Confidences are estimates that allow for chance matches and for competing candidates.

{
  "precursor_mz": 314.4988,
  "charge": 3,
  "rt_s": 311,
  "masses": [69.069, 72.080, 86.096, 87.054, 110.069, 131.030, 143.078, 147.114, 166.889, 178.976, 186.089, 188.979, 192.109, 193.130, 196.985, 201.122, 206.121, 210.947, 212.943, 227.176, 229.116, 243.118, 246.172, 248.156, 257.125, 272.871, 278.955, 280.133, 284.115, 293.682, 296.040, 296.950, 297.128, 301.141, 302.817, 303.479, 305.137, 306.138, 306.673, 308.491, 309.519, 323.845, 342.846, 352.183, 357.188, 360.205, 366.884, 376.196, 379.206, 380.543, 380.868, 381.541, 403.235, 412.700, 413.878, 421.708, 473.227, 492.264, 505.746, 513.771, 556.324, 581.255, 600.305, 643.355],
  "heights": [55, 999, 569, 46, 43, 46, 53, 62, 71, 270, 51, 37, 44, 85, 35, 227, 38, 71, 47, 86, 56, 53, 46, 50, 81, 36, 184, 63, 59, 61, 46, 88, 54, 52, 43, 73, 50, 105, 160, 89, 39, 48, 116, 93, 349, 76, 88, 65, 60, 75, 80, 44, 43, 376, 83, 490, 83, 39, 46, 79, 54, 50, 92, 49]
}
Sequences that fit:
  VELSHNSR 0.80
Ions assigned:
mz,ion
376.196,y3 +NSR
257.125,y4(2+) +H
357.188,y6(2+) +LS
421.708,y7(2+) +E
229.116,b2 +VE
412.700,y7-18(2+)
201.122,a2
308.491,precursor-18(3+)
72.080,Imm-V
86.096,Imm-L/I
87.054,Imm-N
110.069,Imm-H

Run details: Derived from Morus alba. The sample: material: suspension culture cells; extract: total protein, phenol extraction, tryptic digest. Enzyme: trypsin. Tandem mass spectra were obtained on 6550 iFunnel Q-TOF LC/MS by means of CID fragmentation.